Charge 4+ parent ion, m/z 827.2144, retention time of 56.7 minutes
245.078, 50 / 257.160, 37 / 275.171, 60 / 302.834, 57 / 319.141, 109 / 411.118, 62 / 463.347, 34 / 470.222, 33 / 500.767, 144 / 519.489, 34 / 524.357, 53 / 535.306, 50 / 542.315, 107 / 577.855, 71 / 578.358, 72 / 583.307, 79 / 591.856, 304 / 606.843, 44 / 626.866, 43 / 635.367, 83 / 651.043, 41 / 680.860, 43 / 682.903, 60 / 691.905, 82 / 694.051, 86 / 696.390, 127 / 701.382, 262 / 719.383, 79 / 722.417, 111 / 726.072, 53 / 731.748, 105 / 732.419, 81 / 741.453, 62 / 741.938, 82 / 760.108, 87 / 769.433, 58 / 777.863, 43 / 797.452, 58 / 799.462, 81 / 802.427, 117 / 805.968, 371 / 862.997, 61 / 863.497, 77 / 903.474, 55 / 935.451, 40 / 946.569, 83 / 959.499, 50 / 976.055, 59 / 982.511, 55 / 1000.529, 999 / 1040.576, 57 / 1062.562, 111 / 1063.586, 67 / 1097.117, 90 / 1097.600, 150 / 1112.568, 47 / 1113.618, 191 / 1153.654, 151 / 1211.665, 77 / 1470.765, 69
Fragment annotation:
275.171,y2
701.382,y6
802.427,y7
903.474,y8
1000.529,y9
500.767,y9²⁺
1113.618,y10
1470.765,y13
1062.562,y19²⁺
524.357,b5
946.569,b9
542.315,b10²⁺
591.856,b11²⁺
635.367,b12²⁺
691.905,b13²⁺
741.453,b14²⁺
805.968,b15²⁺
976.055,b18²⁺
651.043,b18³⁺
1040.576,b19²⁺
694.051,b19³⁺
1097.117,b20²⁺
731.748,b20³⁺
1153.654,b21²⁺
769.433,b21³⁺
257.160,y2-H2O
982.511,y9-H2O
626.866,b12-NH3²⁺
682.903,b13-H2O²⁺
797.452,b15-NH3²⁺
245.078,int DE
470.222,int EPKD
583.307,int PKDEI
696.390,int PKDEIL
Proposed peptides: {"IGPKKPLPDHVSIVEPKDEILPTTPISEQK": "99%"}
Modified residues: none | Formula: C150H249N37O46 | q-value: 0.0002 | Protein match: Small ribosomal subunit protein uS3 (Rps3, P62908)

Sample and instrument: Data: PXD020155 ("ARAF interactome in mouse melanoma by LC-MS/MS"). Source organism: Mus musculus. Recorded for this sample: strain: NRAS-mutated mouse melanoma cells; material: cultured melanoma cells; medium: HAM F-12 with 10% fetal bovine serum; extract: anti-ARAF immunoprecipitation, on-bead tryptic digest. Digestion enzyme: trypsin. For these measurements the instrument was Q Exactive HF-X and fragmentation was done by HCD.